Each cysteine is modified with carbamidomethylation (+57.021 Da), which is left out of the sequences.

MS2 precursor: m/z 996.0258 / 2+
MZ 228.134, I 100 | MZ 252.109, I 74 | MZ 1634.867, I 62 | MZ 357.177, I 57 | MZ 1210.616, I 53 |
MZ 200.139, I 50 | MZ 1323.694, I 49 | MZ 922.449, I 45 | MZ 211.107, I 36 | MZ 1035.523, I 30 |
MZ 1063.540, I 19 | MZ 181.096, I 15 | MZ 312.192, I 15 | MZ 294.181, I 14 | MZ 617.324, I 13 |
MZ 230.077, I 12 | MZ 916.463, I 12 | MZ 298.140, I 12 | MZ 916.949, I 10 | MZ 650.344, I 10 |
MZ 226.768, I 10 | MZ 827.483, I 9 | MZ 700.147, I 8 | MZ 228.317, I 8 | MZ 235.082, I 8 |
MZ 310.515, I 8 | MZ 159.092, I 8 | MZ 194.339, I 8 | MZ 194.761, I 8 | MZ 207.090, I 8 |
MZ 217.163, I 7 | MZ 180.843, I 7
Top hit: NLEPTILFFDALNQLDK
Probability correct: 0.90
Mods: none | Molecular formula: C92H143N21O28 | Theoretical neutral mass: 1990.0411 Da | Neutral mass: 1990.037 Da | Residues whose order the peaks leave open: N1-L2, P4-I6, D10-L12, N13-K17
What each peak is: 228.134: b2, 1634.867: y14, 357.177: b3, 1210.616: y10, 200.139: a2, 1323.694: y11, 211.107: b2-NH3, 1063.540: y9, 312.192: PTI internal, 294.181: PTI-H2O internal, 617.324: y5, 916.463: y8, 650.344: b6-H2O

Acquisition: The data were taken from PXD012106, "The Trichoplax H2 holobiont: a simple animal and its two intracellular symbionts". The sample analysed here came from Trichoplax sp. H2. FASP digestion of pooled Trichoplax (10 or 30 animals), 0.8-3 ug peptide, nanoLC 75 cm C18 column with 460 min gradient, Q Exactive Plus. Sample conditions: material: whole animals. The proteins were cleaved with trypsin. Fragmented by HCD.